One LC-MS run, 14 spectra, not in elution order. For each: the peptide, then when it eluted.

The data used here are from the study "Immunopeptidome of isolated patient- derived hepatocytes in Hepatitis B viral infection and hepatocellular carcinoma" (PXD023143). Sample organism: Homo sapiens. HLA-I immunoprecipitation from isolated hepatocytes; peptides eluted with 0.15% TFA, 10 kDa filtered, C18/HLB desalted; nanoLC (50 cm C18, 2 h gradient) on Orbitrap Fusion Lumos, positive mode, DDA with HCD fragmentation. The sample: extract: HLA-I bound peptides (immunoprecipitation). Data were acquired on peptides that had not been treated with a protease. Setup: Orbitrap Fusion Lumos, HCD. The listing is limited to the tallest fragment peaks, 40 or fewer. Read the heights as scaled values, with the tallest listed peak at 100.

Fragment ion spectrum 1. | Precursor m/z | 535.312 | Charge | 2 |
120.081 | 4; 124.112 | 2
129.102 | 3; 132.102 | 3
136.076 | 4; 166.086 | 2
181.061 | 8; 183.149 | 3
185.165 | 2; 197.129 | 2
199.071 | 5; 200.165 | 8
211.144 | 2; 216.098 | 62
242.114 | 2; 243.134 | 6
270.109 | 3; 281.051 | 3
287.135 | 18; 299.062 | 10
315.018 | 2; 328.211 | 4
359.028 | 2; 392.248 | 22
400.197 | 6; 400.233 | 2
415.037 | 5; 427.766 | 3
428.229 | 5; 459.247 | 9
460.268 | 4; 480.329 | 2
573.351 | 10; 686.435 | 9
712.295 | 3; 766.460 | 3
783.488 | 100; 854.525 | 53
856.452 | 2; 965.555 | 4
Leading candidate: SQAPLLRWV
Estimated confidence: 0.99
Peak assignments:
120.081 | 4 [?]; 124.112 | 2 [?]
129.102 | 3 [?]; 132.102 | 3 [?]
136.076 | 4 [?]; 166.086 | 2 [?]
181.061 | 8 [?]; 183.149 | 3 [internal PL-CO]
185.165 | 2 [?]; 197.129 | 2 [?]
199.071 | 5 [b2-NH3]; 200.165 | 8 [?]
211.144 | 2 [internal PL]; 216.098 | 62 [b2]
242.114 | 2 [?]; 243.134 | 6 [?]
270.109 | 3 [b3-NH3]; 281.051 | 3 [?]
287.135 | 18 [b3]; 299.062 | 10 [?]
315.018 | 2 [?]; 328.211 | 4 [?]
359.028 | 2 [?]; 392.248 | 22 [y6 2+]
400.197 | 6 [?]; 400.233 | 2 [?]
415.037 | 5 [?]; 427.766 | 3 [y7 2+]
428.229 | 5 [?]; 459.247 | 9 [?]
460.268 | 4 [y3]; 480.329 | 2 [internal PLLR]
573.351 | 10 [y4]; 686.435 | 9 [y5]
712.295 | 3 [?]; 766.460 | 3 [b7]
783.488 | 100 [y6]; 854.525 | 53 [y7]
856.452 | 2 [?]; 965.555 | 4 [y8-NH3]
RT (min): 78.2

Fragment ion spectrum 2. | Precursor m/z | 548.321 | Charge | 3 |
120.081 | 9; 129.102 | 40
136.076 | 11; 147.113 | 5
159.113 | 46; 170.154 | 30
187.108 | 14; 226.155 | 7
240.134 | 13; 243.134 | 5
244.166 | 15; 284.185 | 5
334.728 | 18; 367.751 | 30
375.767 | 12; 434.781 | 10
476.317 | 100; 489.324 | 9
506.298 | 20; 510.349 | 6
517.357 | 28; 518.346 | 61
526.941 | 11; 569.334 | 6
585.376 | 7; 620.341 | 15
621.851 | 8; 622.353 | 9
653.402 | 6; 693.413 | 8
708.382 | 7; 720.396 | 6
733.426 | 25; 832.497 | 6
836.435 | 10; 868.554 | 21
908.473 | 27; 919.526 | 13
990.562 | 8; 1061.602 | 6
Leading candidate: KEPKVAASVLNPYVK
Estimated confidence: 0.99
Peak assignments:
120.081 | 9 [?]; 129.102 | 40 [y1-H2O]
136.076 | 11 [imm Y]; 147.113 | 5 [y1]
159.113 | 46 [?]; 170.154 | 30 [?]
187.108 | 14 [?]; 226.155 | 7 [?]
240.134 | 13 [b2-H2O]; 243.134 | 5 [?]
244.166 | 15 [?]; 284.185 | 5 [?]
334.728 | 18 [?]; 367.751 | 30 [?]
375.767 | 12 [?]; 434.781 | 10 [?]
476.317 | 100 [?]; 489.324 | 9 [?]
506.298 | 20 [y4]; 510.349 | 6 [?]
517.357 | 28 [?]; 518.346 | 61 [?]
526.941 | 11 [?]; 569.334 | 6 [b11 2+]
585.376 | 7 [?]; 620.341 | 15 [y5]
621.851 | 8 [?]; 622.353 | 9 [?]
653.402 | 6 [b6]; 693.413 | 8 [y13 2+]
708.382 | 7 [?]; 720.396 | 6 [?]
733.426 | 25 [y6]; 832.497 | 6 [y7]
836.435 | 10 [?]; 868.554 | 21 [?]
908.473 | 27 [?]; 919.526 | 13 [y8]
990.562 | 8 [y9]; 1061.602 | 6 [y10]
RT (min): 48.1

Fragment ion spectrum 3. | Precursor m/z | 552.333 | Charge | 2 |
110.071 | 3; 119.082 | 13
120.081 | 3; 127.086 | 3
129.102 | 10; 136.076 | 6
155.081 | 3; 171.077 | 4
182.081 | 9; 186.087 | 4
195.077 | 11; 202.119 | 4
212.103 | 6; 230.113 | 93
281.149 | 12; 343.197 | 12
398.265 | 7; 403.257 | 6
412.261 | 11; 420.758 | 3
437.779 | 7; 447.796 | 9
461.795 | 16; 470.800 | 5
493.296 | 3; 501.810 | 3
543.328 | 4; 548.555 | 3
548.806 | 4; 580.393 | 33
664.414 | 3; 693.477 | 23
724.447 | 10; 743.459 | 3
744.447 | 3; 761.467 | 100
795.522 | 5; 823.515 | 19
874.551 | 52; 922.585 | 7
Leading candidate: TQIPRKVVY
Estimated confidence: 0.99
Peak assignments:
110.071 | 3 [?]; 119.082 | 13 [?]
120.081 | 3 [?]; 127.086 | 3 [?]
129.102 | 10 [?]; 136.076 | 6 [imm Y]
155.081 | 3 [?]; 171.077 | 4 [?]
182.081 | 9 [y1]; 186.087 | 4 [?]
195.077 | 11 [?]; 202.119 | 4 [a2]
212.103 | 6 [b2-H2O]; 230.113 | 93 [b2]
281.149 | 12 [y2]; 343.197 | 12 [b3]
398.265 | 7 [?]; 403.257 | 6 [b7-H2O 2+]
412.261 | 11 [b7 2+]; 420.758 | 3 [?]
437.779 | 7 [y7 2+]; 447.796 | 9 [?]
461.795 | 16 [b8 2+]; 470.800 | 5 [?]
493.296 | 3 [y8-NH3 2+]; 501.810 | 3 [y8 2+]
543.328 | 4 [precursor-H2O 2+]; 548.555 | 3 [?]
548.806 | 4 [?]; 580.393 | 33 [internal PRKVV]
664.414 | 3 [y5]; 693.477 | 23 [?]
724.447 | 10 [b6]; 743.459 | 3 [?]
744.447 | 3 [y6-NH3]; 761.467 | 100 [y6]
795.522 | 5 [a7]; 823.515 | 19 [b7]
874.551 | 52 [y7]; 922.585 | 7 [b8]
RT (min): 39.4

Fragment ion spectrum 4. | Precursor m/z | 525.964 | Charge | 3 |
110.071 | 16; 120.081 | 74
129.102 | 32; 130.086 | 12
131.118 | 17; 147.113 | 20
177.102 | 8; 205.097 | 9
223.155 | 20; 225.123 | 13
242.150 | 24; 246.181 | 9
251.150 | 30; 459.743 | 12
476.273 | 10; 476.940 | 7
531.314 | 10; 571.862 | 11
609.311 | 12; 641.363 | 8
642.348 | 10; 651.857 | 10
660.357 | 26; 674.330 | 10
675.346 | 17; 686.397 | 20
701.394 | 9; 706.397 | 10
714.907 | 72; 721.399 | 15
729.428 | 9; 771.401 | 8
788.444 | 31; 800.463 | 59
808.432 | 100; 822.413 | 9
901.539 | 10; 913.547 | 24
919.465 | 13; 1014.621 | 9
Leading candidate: FGNDKLIKEGDIVK
Estimated confidence: 0.99
Peak assignments:
110.071 | 16 [?]; 120.081 | 74 [imm F]
129.102 | 32 [y1-H2O]; 130.086 | 12 [y1-NH3]
131.118 | 17 [?]; 147.113 | 20 [y1]
177.102 | 8 [a2]; 205.097 | 9 [b2]
223.155 | 20 [?]; 225.123 | 13 [?]
242.150 | 24 [?]; 246.181 | 9 [y2]
251.150 | 30 [?]; 459.743 | 12 [?]
476.273 | 10 [?]; 476.940 | 7 [y13 3+]
531.314 | 10 [y5]; 571.862 | 11 [y10 2+]
609.311 | 12 [b11 2+]; 641.363 | 8 [?]
642.348 | 10 [y6-H2O]; 651.857 | 10 [?]
660.357 | 26 [y6]; 674.330 | 10 [?]
675.346 | 17 [b6]; 686.397 | 20 [y12 2+]
701.394 | 9 [?]; 706.397 | 10 [y13-NH3 2+]
714.907 | 72 [y13 2+]; 721.399 | 15 [?]
729.428 | 9 [?]; 771.401 | 8 [b7-NH3]
788.444 | 31 [precursor 2+]; 800.463 | 59 [?]
808.432 | 100 [?]; 822.413 | 9 [?]
901.539 | 10 [y8]; 913.547 | 24 [?]
919.465 | 13 [?]; 1014.621 | 9 [y9]
RT (min): 46.2

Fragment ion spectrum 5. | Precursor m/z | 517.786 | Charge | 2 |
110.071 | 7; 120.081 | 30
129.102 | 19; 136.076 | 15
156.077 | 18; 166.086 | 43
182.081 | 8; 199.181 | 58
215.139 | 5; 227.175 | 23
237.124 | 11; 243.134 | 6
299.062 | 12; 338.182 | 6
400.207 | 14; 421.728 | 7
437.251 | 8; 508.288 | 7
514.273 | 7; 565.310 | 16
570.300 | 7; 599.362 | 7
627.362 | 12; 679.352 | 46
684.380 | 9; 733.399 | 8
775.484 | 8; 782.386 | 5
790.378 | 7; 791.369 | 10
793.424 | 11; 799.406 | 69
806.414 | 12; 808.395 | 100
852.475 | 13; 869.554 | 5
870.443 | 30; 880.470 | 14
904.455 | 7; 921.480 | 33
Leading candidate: ILENGAVRY
Estimated confidence: 0.99
Peak assignments:
110.071 | 7 [?]; 120.081 | 30 [?]
129.102 | 19 [?]; 136.076 | 15 [imm Y]
156.077 | 18 [?]; 166.086 | 43 [?]
182.081 | 8 [y1]; 199.181 | 58 [a2]
215.139 | 5 [internal LE-CO]; 227.175 | 23 [b2]
237.124 | 11 [?]; 243.134 | 6 [internal LE]
299.062 | 12 [?]; 338.182 | 6 [y2]
400.207 | 14 [?]; 421.728 | 7 [?]
437.251 | 8 [y3]; 508.288 | 7 [y4]
514.273 | 7 [?]; 565.310 | 16 [y5]
570.300 | 7 [?]; 599.362 | 7 [?]
627.362 | 12 [?]; 679.352 | 46 [y6]
684.380 | 9 [?]; 733.399 | 8 [?]
775.484 | 8 [?]; 782.386 | 5 [?]
790.378 | 7 [y7-H2O]; 791.369 | 10 [y7-NH3]
793.424 | 11 [?]; 799.406 | 69 [?]
806.414 | 12 [?]; 808.395 | 100 [y7]
852.475 | 13 [?]; 869.554 | 5 [?]
870.443 | 30 [?]; 880.470 | 14 [?]
904.455 | 7 [y8-NH3]; 921.480 | 33 [y8]
Likely also present: TQRQLGDAF/2 at m/z 518.27, with y1 166.086, y2 237.124, b4 514.273, b5 627.362, b6 684.380, b7 799.406, y7 806.414, b8 870.443
RT (min): 46.2

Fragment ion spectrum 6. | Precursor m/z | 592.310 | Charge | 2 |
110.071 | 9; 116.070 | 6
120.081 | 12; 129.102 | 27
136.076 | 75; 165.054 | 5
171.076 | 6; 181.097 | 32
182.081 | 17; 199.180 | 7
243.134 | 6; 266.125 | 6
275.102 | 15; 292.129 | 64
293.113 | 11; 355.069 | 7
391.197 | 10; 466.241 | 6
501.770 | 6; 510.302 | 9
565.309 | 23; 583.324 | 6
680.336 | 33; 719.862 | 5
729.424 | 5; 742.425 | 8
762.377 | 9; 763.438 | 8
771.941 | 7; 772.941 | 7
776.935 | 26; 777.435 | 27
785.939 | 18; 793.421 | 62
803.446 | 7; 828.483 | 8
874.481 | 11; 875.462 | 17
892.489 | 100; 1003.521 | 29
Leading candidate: YQVLDVQRY
Estimated confidence: 0.98
Peak assignments:
110.071 | 9 [?]; 116.070 | 6 [?]
120.081 | 12 [?]; 129.102 | 27 [?]
136.076 | 75 [imm Y]; 165.054 | 5 [?]
171.076 | 6 [?]; 181.097 | 32 [?]
182.081 | 17 [y1]; 199.180 | 7 [?]
243.134 | 6 [?]; 266.125 | 6 [?]
275.102 | 15 [b2-NH3]; 292.129 | 64 [b2]
293.113 | 11 [?]; 355.069 | 7 [?]
391.197 | 10 [b3]; 466.241 | 6 [y3]
501.770 | 6 [b8 2+]; 510.302 | 9 [?]
565.309 | 23 [y4]; 583.324 | 6 [?]
680.336 | 33 [y5]; 719.862 | 5 [?]
729.424 | 5 [?]; 742.425 | 8 [?]
762.377 | 9 [?]; 763.438 | 8 [?]
771.941 | 7 [?]; 772.941 | 7 [?]
776.935 | 26 [?]; 777.435 | 27 [?]
785.939 | 18 [?]; 793.421 | 62 [y6]
803.446 | 7 [?]; 828.483 | 8 [?]
874.481 | 11 [y7-H2O]; 875.462 | 17 [y7-NH3]
892.489 | 100 [y7]; 1003.521 | 29 [y8-NH3]
RT (min): 57.3

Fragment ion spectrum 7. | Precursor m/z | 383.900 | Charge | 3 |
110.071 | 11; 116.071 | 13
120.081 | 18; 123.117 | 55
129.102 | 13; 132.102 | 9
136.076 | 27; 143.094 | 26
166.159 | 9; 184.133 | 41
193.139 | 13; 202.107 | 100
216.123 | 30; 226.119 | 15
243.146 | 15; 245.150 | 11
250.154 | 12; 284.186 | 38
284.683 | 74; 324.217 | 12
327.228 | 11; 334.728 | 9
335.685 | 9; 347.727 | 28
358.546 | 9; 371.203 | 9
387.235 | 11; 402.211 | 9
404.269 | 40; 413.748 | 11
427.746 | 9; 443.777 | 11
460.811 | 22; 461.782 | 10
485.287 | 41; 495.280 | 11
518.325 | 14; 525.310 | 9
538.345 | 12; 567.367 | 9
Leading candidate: NDLLRHLRL
Estimated confidence: 0.99
Peak assignments:
110.071 | 11 [imm H]; 116.071 | 13 [?]
120.081 | 18 [?]; 123.117 | 55 [?]
129.102 | 13 [?]; 132.102 | 9 [y1]
136.076 | 27 [?]; 143.094 | 26 [?]
166.159 | 9 [?]; 184.133 | 41 [?]
193.139 | 13 [?]; 202.107 | 100 [?]
216.123 | 30 [?]; 226.119 | 15 [?]
243.146 | 15 [?]; 245.150 | 11 [?]
250.154 | 12 [?]; 284.186 | 38 [?]
284.683 | 74 [?]; 324.217 | 12 [?]
327.228 | 11 [?]; 334.728 | 9 [?]
335.685 | 9 [?]; 347.727 | 28 [y5 2+]
358.546 | 9 [?]; 371.203 | 9 [?]
387.235 | 11 [?]; 402.211 | 9 [?]
404.269 | 40 [y6 2+]; 413.748 | 11 [?]
427.746 | 9 [?]; 443.777 | 11 [?]
460.811 | 22 [y7 2+]; 461.782 | 10 [?]
485.287 | 41 [?]; 495.280 | 11 [?]
518.325 | 14 [y8 2+]; 525.310 | 9 [?]
538.345 | 12 [y4]; 567.367 | 9 [?]
RT (min): 59.0

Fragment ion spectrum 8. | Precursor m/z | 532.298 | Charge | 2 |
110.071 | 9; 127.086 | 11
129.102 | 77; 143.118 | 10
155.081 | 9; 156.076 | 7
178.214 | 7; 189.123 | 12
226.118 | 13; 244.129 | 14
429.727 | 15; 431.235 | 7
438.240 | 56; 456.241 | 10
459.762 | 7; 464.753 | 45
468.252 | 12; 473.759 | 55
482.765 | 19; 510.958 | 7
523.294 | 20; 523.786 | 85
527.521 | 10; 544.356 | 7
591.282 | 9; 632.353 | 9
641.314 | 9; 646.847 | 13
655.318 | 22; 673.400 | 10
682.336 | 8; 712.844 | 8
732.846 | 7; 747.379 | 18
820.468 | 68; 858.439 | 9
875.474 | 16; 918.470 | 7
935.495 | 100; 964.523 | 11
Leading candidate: KDFERAKAV
Estimated confidence: 0.99
Peak assignments:
110.071 | 9 [?]; 127.086 | 11 [?]
129.102 | 77 [?]; 143.118 | 10 [?]
155.081 | 9 [?]; 156.076 | 7 [?]
178.214 | 7 [?]; 189.123 | 12 [y2]
226.118 | 13 [b2-H2O]; 244.129 | 14 [b2]
429.727 | 15 [b7-NH3 2+]; 431.235 | 7 [?]
438.240 | 56 [b7 2+]; 456.241 | 10 [?]
459.762 | 7 [?]; 464.753 | 45 [b8-H2O 2+]
468.252 | 12 [y8 2+]; 473.759 | 55 [b8 2+]
482.765 | 19 [?]; 510.958 | 7 [?]
523.294 | 20 [precursor-H2O 2+]; 523.786 | 85 [precursor-NH3 2+]
527.521 | 10 [?]; 544.356 | 7 [y5]
591.282 | 9 [?]; 632.353 | 9 [?]
641.314 | 9 [?]; 646.847 | 13 [?]
655.318 | 22 [?]; 673.400 | 10 [y6]
682.336 | 8 [?]; 712.844 | 8 [?]
732.846 | 7 [?]; 747.379 | 18 [b6]
820.468 | 68 [y7]; 858.439 | 9 [b7-NH3]
875.474 | 16 [b7]; 918.470 | 7 [y8-NH3]
935.495 | 100 [y8]; 964.523 | 11 [?]
RT (min): 22.7

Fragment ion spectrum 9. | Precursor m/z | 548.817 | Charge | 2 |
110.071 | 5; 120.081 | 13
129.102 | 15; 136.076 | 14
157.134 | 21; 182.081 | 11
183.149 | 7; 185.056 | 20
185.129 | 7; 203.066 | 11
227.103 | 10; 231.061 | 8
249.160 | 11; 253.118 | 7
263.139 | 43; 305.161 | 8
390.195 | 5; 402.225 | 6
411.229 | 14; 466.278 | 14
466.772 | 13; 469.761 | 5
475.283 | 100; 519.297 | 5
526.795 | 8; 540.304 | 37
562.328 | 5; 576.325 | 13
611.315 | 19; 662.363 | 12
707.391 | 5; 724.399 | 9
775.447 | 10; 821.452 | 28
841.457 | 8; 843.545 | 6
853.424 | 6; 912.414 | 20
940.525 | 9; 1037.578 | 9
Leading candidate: RVASTFIRF
Estimated confidence: 0.99
Peak assignments:
110.071 | 5 [?]; 120.081 | 13 [imm F]
129.102 | 15 [?]; 136.076 | 14 [?]
157.134 | 21 [?]; 182.081 | 11 [?]
183.149 | 7 [?]; 185.056 | 20 [?]
185.129 | 7 [?]; 203.066 | 11 [?]
227.103 | 10 [?]; 231.061 | 8 [?]
249.160 | 11 [?]; 253.118 | 7 [?]
263.139 | 43 [?]; 305.161 | 8 [y2-NH3]
390.195 | 5 [?]; 402.225 | 6 [?]
411.229 | 14 [?]; 466.278 | 14 [b8 2+]
466.772 | 13 [?]; 469.761 | 5 [?]
475.283 | 100 [?]; 519.297 | 5 [?]
526.795 | 8 [?]; 540.304 | 37 [precursor-NH3 2+]
562.328 | 5 [?]; 576.325 | 13 [?]
611.315 | 19 [?]; 662.363 | 12 [b6]
707.391 | 5 [?]; 724.399 | 9 [?]
775.447 | 10 [b7]; 821.452 | 28 [?]
841.457 | 8 [y7]; 843.545 | 6 [?]
853.424 | 6 [?]; 912.414 | 20 [?]
940.525 | 9 [y8]; 1037.578 | 9 [?]
RT (min): 59.2

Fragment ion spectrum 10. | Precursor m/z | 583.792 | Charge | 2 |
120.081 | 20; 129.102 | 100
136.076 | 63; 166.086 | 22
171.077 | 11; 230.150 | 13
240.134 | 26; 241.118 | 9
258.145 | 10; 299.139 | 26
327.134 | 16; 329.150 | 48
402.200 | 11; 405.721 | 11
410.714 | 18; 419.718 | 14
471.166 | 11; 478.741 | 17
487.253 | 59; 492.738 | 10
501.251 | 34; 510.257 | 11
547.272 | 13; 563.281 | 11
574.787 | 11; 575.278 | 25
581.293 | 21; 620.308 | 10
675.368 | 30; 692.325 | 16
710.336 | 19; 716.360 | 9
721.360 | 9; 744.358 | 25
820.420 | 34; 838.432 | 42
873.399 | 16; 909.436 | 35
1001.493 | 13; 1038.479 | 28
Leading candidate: KESTTKYYF
Estimated confidence: 0.99
Peak assignments:
120.081 | 20 [imm F]; 129.102 | 100 [?]
136.076 | 63 [imm Y]; 166.086 | 22 [y1]
171.077 | 11 [?]; 230.150 | 13 [a2]
240.134 | 26 [b2-H2O]; 241.118 | 9 [b2-NH3]
258.145 | 10 [b2]; 299.139 | 26 [internal YY-CO]
327.134 | 16 [internal YY]; 329.150 | 48 [y2]
402.200 | 11 [?]; 405.721 | 11 [?]
410.714 | 18 [b7-H2O 2+]; 419.718 | 14 [b7 2+]
471.166 | 11 [?]; 478.741 | 17 [?]
487.253 | 59 [?]; 492.738 | 10 [b8-NH3 2+]
501.251 | 34 [b8 2+]; 510.257 | 11 [?]
547.272 | 13 [b5]; 563.281 | 11 [?]
574.787 | 11 [precursor-H2O 2+]; 575.278 | 25 [precursor-NH3 2+]
581.293 | 21 [?]; 620.308 | 10 [y4]
675.368 | 30 [b6]; 692.325 | 16 [?]
710.336 | 19 [?]; 716.360 | 9 [?]
721.360 | 9 [y5]; 744.358 | 25 [?]
820.420 | 34 [b7-H2O]; 838.432 | 42 [b7]
873.399 | 16 [?]; 909.436 | 35 [y7]
1001.493 | 13 [b8]; 1038.479 | 28 [y8]
RT (min): 44.2

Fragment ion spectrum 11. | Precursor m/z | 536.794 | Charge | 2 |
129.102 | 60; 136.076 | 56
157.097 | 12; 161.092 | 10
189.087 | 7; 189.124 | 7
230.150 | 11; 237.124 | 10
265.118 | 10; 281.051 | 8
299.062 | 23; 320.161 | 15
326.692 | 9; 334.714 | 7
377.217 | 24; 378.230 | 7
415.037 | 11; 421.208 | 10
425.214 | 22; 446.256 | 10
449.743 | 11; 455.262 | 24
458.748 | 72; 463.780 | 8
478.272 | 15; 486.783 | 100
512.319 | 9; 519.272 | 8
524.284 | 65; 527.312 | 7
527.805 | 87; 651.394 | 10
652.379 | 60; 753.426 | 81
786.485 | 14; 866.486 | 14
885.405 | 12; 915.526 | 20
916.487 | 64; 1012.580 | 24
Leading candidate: GVYTKVSRY
Estimated confidence: 0.99
Peak assignments:
129.102 | 60 [a2]; 136.076 | 56 [imm Y]
157.097 | 12 [b2]; 161.092 | 10 [?]
189.087 | 7 [?]; 189.124 | 7 [?]
230.150 | 11 [internal TK]; 237.124 | 10 [internal YT-CO]
265.118 | 10 [internal YT]; 281.051 | 8 [?]
299.062 | 23 [?]; 320.161 | 15 [b3]
326.692 | 9 [y5 2+]; 334.714 | 7 [?]
377.217 | 24 [y6 2+]; 378.230 | 7 [?]
415.037 | 11 [?]; 421.208 | 10 [b4]
425.214 | 22 [y3]; 446.256 | 10 [b8 2+]
449.743 | 11 [y7-H2O 2+]; 455.262 | 24 [?]
458.748 | 72 [y7 2+]; 463.780 | 8 [?]
478.272 | 15 [?]; 486.783 | 100 [?]
512.319 | 9 [?]; 519.272 | 8 [?]
524.284 | 65 [y4]; 527.312 | 7 [?]
527.805 | 87 [?]; 651.394 | 10 [?]
652.379 | 60 [y5]; 753.426 | 81 [y6]
786.485 | 14 [?]; 866.486 | 14 [?]
885.405 | 12 [?]; 915.526 | 20 [?]
916.487 | 64 [y7]; 1012.580 | 24 [?]
RT (min): 33.4

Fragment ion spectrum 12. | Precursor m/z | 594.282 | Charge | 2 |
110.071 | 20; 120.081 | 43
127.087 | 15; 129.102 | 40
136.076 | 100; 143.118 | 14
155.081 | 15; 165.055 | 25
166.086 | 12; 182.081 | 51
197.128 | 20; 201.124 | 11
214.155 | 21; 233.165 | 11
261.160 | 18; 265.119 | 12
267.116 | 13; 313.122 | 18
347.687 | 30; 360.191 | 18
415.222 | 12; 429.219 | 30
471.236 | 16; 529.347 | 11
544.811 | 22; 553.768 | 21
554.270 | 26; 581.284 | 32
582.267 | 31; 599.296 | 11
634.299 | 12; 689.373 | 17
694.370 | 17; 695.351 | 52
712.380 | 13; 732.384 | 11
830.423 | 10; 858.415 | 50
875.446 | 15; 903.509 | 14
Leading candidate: QLYGHIYMY
Estimated confidence: 0.99
Peak assignments:
110.071 | 20 [imm H]; 120.081 | 43 [?]
127.087 | 15 [?]; 129.102 | 40 [?]
136.076 | 100 [imm Y]; 143.118 | 14 [?]
155.081 | 15 [?]; 165.055 | 25 [?]
166.086 | 12 [?]; 182.081 | 51 [y1]
197.128 | 20 [?]; 201.124 | 11 [?]
214.155 | 21 [a2]; 233.165 | 11 [?]
261.160 | 18 [?]; 265.119 | 12 [?]
267.116 | 13 [?]; 313.122 | 18 [y2]
347.687 | 30 [b6-H2O 2+]; 360.191 | 18 [?]
415.222 | 12 [?]; 429.219 | 30 [b7-H2O 2+]
471.236 | 16 [internal LYGH]; 529.347 | 11 [?]
544.811 | 22 [?]; 553.768 | 21 [?]
554.270 | 26 [?]; 581.284 | 32 [b5-H2O]
582.267 | 31 [b5-NH3]; 599.296 | 11 [b5]
634.299 | 12 [?]; 689.373 | 17 [?]
694.370 | 17 [b6-H2O]; 695.351 | 52 [b6-NH3]
712.380 | 13 [b6]; 732.384 | 11 [?]
830.423 | 10 [?]; 858.415 | 50 [b7-NH3]
875.446 | 15 [b7]; 903.509 | 14 [?]
RT (min): 64.9

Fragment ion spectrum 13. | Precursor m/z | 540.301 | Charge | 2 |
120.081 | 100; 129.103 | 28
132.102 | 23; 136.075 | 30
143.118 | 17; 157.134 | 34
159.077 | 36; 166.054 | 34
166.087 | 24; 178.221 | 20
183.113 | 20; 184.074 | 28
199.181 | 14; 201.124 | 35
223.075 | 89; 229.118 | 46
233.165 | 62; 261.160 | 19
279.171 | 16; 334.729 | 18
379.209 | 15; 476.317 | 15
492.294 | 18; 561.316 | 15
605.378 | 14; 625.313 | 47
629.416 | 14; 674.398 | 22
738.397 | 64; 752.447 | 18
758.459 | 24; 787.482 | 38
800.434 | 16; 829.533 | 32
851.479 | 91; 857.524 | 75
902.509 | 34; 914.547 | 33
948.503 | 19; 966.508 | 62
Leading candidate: LDLLRFVGM[+15.9949]
Estimated confidence: 0.99
Peak assignments:
120.081 | 100 [imm F]; 129.103 | 28 [?]
132.102 | 23 [?]; 136.075 | 30 [?]
143.118 | 17 [?]; 157.134 | 34 [?]
159.077 | 36 [y2-CH4SO]; 166.054 | 34 [y1]
166.087 | 24 [?]; 178.221 | 20 [?]
183.113 | 20 [?]; 184.074 | 28 [?]
199.181 | 14 [?]; 201.124 | 35 [a2]
223.075 | 89 [y2]; 229.118 | 46 [b2]
233.165 | 62 [?]; 261.160 | 19 [?]
279.171 | 16 [?]; 334.729 | 18 [?]
379.209 | 15 [?]; 476.317 | 15 [?]
492.294 | 18 [?]; 561.316 | 15 [y5-CH4SO]
605.378 | 14 [?]; 625.313 | 47 [y5]
629.416 | 14 [?]; 674.398 | 22 [y6-CH4SO]
738.397 | 64 [y6]; 752.447 | 18 [?]
758.459 | 24 [b6]; 787.482 | 38 [y7-CH4SO]
800.434 | 16 [?]; 829.533 | 32 [a7]
851.479 | 91 [y7]; 857.524 | 75 [b7]
902.509 | 34 [y8-CH4SO]; 914.547 | 33 [b8]
948.503 | 19 [y8-H2O]; 966.508 | 62 [y8]
RT (min): 86.6

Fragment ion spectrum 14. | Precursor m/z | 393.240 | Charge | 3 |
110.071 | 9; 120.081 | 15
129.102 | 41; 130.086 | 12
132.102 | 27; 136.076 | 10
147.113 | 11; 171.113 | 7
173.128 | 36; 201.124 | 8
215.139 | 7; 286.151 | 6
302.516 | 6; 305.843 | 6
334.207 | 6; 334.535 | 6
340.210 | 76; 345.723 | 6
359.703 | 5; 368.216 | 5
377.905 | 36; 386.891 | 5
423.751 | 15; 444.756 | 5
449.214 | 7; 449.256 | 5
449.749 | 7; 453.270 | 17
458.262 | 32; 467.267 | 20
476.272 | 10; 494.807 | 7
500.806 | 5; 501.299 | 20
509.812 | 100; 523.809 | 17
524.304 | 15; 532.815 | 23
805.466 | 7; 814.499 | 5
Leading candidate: REYIRKSLL
Estimated confidence: 0.99
Peak assignments:
110.071 | 9 [?]; 120.081 | 15 [?]
129.102 | 41 [?]; 130.086 | 12 [?]
132.102 | 27 [y1]; 136.076 | 10 [imm Y]
147.113 | 11 [?]; 171.113 | 7 [?]
173.128 | 36 [?]; 201.124 | 8 [?]
215.139 | 7 [?]; 286.151 | 6 [b2]
302.516 | 6 [?]; 305.843 | 6 [?]
334.207 | 6 [?]; 334.535 | 6 [?]
340.210 | 76 [?]; 345.723 | 6 [?]
359.703 | 5 [b5 2+]; 368.216 | 5 [?]
377.905 | 36 [?]; 386.891 | 5 [?]
423.751 | 15 [b6 2+]; 444.756 | 5 [?]
449.214 | 7 [b3]; 449.256 | 5 [?]
449.749 | 7 [?]; 453.270 | 17 [?]
458.262 | 32 [b7-H2O 2+]; 467.267 | 20 [b7 2+]
476.272 | 10 [?]; 494.807 | 7 [?]
500.806 | 5 [?]; 501.299 | 20 [?]
509.812 | 100 [?]; 523.809 | 17 [b8 2+]
524.304 | 15 [?]; 532.815 | 23 [?]
805.466 | 7 [?]; 814.499 | 5 [?]
RT (min): 39.7